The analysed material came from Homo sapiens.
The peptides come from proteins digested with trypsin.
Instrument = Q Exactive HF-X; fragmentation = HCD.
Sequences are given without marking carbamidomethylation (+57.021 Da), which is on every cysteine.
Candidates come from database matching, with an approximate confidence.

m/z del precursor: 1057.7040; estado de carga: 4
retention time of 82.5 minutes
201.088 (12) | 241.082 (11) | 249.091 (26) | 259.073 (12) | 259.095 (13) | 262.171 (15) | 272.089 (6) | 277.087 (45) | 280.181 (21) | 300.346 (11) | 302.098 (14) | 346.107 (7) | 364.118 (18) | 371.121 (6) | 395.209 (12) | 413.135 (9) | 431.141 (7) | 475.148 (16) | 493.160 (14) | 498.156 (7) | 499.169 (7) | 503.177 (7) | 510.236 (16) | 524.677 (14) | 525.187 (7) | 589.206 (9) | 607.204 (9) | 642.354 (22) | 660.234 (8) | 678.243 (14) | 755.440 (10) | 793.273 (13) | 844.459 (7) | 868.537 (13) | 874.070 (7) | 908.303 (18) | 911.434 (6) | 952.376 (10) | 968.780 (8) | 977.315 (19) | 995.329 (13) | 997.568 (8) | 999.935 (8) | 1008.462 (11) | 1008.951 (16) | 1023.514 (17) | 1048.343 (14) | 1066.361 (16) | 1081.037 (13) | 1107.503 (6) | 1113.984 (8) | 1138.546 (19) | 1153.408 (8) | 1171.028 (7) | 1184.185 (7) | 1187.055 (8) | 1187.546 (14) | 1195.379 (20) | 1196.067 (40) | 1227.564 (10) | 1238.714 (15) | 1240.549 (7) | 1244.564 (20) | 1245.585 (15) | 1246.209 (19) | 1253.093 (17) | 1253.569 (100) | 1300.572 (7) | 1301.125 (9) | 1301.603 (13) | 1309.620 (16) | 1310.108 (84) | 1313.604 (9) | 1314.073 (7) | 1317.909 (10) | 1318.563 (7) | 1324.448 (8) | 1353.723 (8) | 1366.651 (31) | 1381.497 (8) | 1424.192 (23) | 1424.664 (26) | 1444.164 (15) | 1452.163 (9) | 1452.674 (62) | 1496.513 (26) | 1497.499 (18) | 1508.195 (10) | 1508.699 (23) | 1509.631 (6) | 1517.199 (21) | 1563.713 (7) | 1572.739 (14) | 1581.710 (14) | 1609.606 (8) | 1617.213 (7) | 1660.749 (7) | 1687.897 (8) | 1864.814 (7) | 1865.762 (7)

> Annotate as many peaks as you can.
- 280.181: y2
- 395.209: y3
- 510.236: y4
- 642.354: y5
- 755.440: y6
- 868.537: y7
- 997.568: y8
- 1238.714: y10
- 1353.723: y11
- 1687.897: y14
- 844.459: y14^2
- 1023.514: y17^2
- 1081.037: y18^2
- 1138.546: y19^2
- 1196.067: y20^2
- 1253.569: y21^2
- 1310.108: y22^2
- 1366.651: y23^2
- 911.434: y23^3
- 1424.192: y24^2
- 1452.674: y25^2
- 968.780: y25^3
- 1517.199: y26^2
- 1581.710: y27^2
- 1617.213: y28^2
- 1660.749: y29^2
- 1107.503: y29^3
- 1184.185: y31^3
- 1317.909: y36^3
- 277.087: b2
- 364.118: b3
- 493.160: b4
- 607.204: b6
- 678.243: b7
- 793.273: b8
- 908.303: b9
- 995.329: b10
- 1066.361: b11
- 1324.448: b13
- 1381.497: b14
- 1496.513: b15
- 1609.606: b16
- 262.171: y2-H2O
- 1187.055: y20-H2O^2
- 1187.546: y20-NH3^2
- 1244.564: y21-H2O^2
- 1301.125: y22-H2O^2
- 1301.603: y22-NH3^2
- 1444.164: y25-NH3^2
- 1508.195: y26-H2O^2
- 1508.699: y26-NH3^2
- 1572.739: y27-H2O^2
- 259.073: b2-H2O
- 346.107: b3-H2O
- 475.148: b4-H2O
- 660.234: b7-H2O
- 977.315: b10-H2O
- 1048.343: b11-H2O
- 249.091: a2
- 201.088: int AE
- 241.082: int EE-H2O
- 259.095: int EE
- 302.098: int ADD
- 431.141: int EEGD

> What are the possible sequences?
* M(+15.99)ESEGGADDSAEEGDLLDDDDNEDR(+6.02)GDDQLELIK(+4.03)DDEK(+4.03) [99%]

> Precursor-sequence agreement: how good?
The calculated m/z comes out at 1057.7010, for an error of +2.9 ppm.

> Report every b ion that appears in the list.
b2, b3, b4, b6, b7, b8, b9, b10, b11, b13, b14, b15 and b16.

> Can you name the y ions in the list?
y2, y3, y4, y5, y6, y7, y8, y10, y11, y14, y17, y18, y19, y20, y21, y22, y23, y24, y25, y26, y27, y28, y29, y31 and y36.

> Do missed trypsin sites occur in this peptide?
No missed cleavages.